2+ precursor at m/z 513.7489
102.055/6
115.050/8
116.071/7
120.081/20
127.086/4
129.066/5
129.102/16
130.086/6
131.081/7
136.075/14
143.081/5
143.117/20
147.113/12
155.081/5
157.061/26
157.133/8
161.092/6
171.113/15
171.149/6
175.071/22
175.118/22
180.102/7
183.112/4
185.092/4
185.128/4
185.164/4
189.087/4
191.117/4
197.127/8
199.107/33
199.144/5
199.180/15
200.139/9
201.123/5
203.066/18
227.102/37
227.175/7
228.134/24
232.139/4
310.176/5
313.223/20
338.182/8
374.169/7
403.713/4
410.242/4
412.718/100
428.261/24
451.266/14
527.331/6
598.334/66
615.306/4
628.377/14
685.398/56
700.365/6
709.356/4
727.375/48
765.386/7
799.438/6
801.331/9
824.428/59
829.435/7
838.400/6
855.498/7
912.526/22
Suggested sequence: SDPEFLYR (99%)
PTMs: none; Monoisotopic mass: 1025.4818 Da; Bonds covered: 6 of 7; Organism: Marchantia polymorpha; Measured neutral mass: 1025.483 Da; Order taken from the database: S1-D2
Peaks accounted for: {"imm(E)": 102.055, "imm(F)": 120.081, "imm(Y)": 136.075, "a(2)": 175.071, "y(1)": 175.118, "int PE-CO": 199.107, "b(2)": 203.066, "int PE": 227.102, "y(2)": 338.182, "int PEF": 374.169, "y(6)-H2O++": 403.713, "y(6)++": 412.718, "y(3)": 451.266, "y(4)": 598.334, "y(5)": 727.375, "y(6)": 824.428}

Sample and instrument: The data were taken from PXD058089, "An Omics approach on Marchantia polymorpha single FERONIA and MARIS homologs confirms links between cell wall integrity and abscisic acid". Sample organism: Marchantia polymorpha. Experimental condition: run type: fraction series; material: thallus with rhizoids; pooled conditions: Tak-1, Tak-2, Mpfer-1, Mpmri-1; extract: strong cation exchange fractionation; fraction: SCX fraction 6. Proteolysis was carried out with trypsin. Mass spectrometer Q Exactive Plus, fragmentation HCD.